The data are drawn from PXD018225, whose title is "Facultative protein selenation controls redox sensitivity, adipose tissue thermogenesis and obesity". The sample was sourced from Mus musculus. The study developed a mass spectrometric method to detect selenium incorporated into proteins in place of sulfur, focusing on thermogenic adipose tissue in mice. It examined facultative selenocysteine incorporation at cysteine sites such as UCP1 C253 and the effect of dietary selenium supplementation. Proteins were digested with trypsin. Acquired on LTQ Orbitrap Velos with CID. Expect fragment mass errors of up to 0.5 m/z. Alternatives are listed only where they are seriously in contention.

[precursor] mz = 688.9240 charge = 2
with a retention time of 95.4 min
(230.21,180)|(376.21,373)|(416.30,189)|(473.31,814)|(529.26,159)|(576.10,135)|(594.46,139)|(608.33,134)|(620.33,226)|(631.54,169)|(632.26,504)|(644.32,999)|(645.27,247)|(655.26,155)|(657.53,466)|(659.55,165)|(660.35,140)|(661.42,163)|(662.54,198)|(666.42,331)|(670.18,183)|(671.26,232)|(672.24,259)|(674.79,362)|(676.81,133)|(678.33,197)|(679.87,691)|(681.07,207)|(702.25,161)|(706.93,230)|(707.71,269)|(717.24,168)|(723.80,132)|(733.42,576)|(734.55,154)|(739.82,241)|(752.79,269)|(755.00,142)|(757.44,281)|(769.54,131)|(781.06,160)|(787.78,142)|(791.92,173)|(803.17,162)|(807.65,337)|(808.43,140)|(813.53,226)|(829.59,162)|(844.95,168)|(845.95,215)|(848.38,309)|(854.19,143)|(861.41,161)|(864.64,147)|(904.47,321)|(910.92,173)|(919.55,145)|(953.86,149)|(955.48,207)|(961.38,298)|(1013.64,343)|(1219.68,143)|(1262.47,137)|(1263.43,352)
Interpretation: [TMT6plex]-WIDIFPK[TMT6plex]
Match probability: 99%
Mods: a TMT 6/10/11-plex tag on the N-terminus and a TMT 6/10/11-plex tag on K7
Error: +4.7 ppm
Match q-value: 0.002
Source protein: Dysferlin (Dysf, Q9ESD7)
Residues: 1796-1802
Protein's organism: Mus musculus
Neutral mass: 1375.833 Da
Assigned peaks:
y1	376.21
y2	473.31
b2	529.26
y3	620.33
b3	644.32
b3 M+1	645.27
precursor-H2O++	679.87
y4	733.42
y4 M+1	734.55
b4	757.44
y5	848.38
b5	904.47